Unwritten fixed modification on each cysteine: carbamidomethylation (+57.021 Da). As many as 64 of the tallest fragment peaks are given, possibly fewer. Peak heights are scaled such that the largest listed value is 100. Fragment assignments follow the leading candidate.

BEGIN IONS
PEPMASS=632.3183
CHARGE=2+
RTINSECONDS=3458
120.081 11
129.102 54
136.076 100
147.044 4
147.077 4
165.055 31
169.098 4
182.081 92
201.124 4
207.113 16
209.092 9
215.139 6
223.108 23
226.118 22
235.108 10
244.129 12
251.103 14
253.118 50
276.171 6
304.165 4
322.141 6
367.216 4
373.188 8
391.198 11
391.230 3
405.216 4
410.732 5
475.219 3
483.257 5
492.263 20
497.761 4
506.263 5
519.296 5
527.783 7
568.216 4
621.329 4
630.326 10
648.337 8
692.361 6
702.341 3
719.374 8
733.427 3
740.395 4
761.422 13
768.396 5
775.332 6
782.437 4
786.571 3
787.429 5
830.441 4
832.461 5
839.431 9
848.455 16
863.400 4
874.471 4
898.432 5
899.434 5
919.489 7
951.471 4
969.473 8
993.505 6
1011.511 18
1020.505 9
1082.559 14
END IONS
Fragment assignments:
ion	m/z
y1 +Y	182.081
y2 +A	253.118
y8	1020.505
b2 +DK	244.129
b3 +F	391.198
b4 +K	519.296
b5 +E	648.337
b6 +I	761.422
b7 +S	848.455
b8 +Y	1011.511
b8++	506.263
b9 +A	1082.559
y2-H2O	235.108
b2-H2O	226.118
b3-H2O	373.188
b5-H2O	630.326
b7-H2O	830.441
b8-H2O	993.505
a6	733.427
internal-IS	201.124
internal-SY-CO	223.108
internal-SY	251.103
internal-KF	276.171
internal-SYA	322.141
internal-FKE	405.216
Imm-F	120.081
Imm-Y	136.076
Peptide candidates:
1. DKFKEISYAY: 0.99
PTMs: none
Formula: C60H86N12O18
Calculated monoisotopic mass: 1262.6183 Da
Precursor error: +3.0 ppm
Backbone bonds with an ion: 8 of 9
Observed mass: 1262.622 Da
Termini: one end was not made by the enzyme
Residues the ladder does not order: D1-K2

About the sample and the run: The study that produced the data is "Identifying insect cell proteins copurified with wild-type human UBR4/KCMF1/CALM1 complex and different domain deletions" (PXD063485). Sample source (organism): Trichoplusia ni. Conditions of this sample: strain: High Five cells; material: purified recombinant human UBR4/KCMF1/CALM1 complex with copurified insect proteins; extract: HisTrap affinity and size-exclusion purification. The proteins underwent Asp-N digestion. Precursors were fragmented using HCD; instrument: Orbitrap Exploris 480.